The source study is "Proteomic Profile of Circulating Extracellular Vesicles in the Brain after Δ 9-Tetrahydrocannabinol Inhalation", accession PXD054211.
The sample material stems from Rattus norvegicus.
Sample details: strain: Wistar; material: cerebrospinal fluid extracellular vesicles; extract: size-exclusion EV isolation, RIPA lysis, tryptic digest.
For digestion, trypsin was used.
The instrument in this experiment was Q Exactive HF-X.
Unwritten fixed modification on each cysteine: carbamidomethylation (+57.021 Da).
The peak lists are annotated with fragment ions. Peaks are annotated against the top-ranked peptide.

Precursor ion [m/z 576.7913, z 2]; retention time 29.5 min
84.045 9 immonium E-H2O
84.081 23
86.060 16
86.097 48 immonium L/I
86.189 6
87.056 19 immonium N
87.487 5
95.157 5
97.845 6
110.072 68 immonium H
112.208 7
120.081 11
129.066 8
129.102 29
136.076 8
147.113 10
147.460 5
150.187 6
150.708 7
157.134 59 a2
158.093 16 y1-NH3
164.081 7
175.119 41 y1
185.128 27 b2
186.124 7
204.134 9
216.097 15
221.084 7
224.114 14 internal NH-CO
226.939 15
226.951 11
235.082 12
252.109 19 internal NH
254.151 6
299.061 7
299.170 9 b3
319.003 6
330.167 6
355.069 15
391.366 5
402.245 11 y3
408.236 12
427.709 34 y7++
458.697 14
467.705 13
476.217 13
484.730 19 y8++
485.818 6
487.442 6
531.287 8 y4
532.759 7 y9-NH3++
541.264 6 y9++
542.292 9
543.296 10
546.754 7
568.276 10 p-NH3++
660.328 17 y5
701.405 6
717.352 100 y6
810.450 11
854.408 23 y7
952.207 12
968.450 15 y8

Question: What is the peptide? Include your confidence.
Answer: ALNHGEEQVR
Probability correct: 99%
Not ruled out: none